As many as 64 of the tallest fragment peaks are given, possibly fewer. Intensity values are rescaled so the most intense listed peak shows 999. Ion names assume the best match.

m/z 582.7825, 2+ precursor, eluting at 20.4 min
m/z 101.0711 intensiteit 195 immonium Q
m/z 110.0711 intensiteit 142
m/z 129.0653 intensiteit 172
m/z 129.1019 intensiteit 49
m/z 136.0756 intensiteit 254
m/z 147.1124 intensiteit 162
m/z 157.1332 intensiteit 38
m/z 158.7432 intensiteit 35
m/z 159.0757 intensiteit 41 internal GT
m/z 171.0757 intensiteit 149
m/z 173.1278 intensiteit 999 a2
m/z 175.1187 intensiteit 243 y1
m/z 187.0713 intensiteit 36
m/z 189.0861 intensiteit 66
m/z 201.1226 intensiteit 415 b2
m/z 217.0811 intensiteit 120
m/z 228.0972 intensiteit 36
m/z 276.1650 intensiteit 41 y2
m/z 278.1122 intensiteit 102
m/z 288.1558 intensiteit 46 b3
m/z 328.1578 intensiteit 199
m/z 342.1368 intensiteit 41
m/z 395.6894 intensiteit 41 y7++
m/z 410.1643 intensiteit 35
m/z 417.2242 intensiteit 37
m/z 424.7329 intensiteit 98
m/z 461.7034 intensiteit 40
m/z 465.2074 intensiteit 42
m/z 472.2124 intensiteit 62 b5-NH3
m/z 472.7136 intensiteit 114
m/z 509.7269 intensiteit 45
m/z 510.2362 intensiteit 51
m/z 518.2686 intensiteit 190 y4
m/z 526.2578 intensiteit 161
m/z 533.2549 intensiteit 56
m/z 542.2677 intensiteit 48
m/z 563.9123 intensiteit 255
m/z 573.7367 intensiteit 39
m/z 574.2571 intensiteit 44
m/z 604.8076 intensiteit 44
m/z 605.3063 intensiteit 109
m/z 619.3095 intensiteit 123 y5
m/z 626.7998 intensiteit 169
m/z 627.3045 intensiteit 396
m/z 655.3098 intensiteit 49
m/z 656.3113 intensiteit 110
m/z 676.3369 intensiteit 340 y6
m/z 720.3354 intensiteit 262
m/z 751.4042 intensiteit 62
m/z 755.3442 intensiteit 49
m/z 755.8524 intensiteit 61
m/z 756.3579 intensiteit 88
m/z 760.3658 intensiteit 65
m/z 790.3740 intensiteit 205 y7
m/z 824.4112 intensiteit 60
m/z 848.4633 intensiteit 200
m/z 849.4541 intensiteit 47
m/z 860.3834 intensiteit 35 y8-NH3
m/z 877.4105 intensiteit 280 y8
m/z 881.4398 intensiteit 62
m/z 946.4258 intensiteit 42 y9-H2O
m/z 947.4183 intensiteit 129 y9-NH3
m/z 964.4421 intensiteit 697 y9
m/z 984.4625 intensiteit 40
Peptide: SLSSNGTNQTR [confident]
Intensity explained: 48% | Cleavages seen: 8 of 10 | Protein: E3 ubiquitin-protein ligase MYCBP2 (MYCBP2, O75592) | Residues: 1864-1874 | Precursor neutral mass: 1163.550 Da

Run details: The sample is from Homo sapiens. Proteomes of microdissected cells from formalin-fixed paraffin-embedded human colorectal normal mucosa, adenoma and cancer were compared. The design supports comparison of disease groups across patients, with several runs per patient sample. Experimental condition: material: colorectal tissue, microdissected cells (FFPE); clinical group: cancer. Fragment ions were generated by HCD.